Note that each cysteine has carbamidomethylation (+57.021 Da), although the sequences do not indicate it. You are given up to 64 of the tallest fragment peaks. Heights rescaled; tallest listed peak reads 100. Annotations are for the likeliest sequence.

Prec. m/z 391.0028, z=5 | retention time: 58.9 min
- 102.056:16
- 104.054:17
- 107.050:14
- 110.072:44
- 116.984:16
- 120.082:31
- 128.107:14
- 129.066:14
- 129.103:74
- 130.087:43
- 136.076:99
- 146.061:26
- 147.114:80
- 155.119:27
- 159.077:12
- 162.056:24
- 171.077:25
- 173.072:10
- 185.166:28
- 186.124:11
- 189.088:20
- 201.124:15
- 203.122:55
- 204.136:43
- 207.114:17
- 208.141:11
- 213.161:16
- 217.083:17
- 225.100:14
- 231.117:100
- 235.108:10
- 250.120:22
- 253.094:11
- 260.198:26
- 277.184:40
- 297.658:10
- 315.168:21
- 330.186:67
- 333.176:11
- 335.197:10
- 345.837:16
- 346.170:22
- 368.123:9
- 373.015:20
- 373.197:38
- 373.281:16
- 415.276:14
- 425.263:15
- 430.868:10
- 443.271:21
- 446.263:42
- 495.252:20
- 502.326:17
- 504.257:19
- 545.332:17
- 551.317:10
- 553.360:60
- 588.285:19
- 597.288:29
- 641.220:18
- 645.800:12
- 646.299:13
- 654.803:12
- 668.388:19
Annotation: {"y1+": 147.114, "y2+": 260.198, "y4+": 553.360, "y4++": 277.184, "y5+": 668.388, "y8++": 504.257, "y10++": 597.288, "y11++": 654.803, "b2+": 231.117, "b3+": 330.186, "b4+": 443.271, "y1-H2O+": 129.103, "y1-NH3+": 130.087, "y8-H2O++": 495.252, "y10-H2O++": 588.285, "y11-H2O++": 645.800, "b4-H2O+": 425.263, "a2+": 203.122, "a4+": 415.276, "int(VI-CO)": 185.166, "int(TD-CO)": 189.088, "int(VT)": 201.124, "int(VI)": 213.161, "int(TD)": 217.083, "int(SH)": 225.100, "int(HD)": 253.094, "int(HDN[Deamidated])": 368.123, "imm E": 102.056, "imm M": 104.054, "imm H": 110.072, "y11-H2O++ 13C": 646.299}
First choice: VMVIVTDGESHDN[Deamidated]HRLK [secure]
Modified residues: deamidation on N13; Monoisotopic mass: 1949.9629 Da; Precursor error: +7.5 ppm; Share of listed intensity explained: 57%; Cleavages seen: 10 of 16; Species: Homo sapiens; Observed mass: 1949.978 Da; Stretches of unproven order: V1-M2, V5-T6, G8-E9, S10-D12, H14-R15

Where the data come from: Derived from Homo sapiens. The sample: method: Q Exactive, LC-MS/MS. Digestion: trypsin. The fragments were produced by HCD.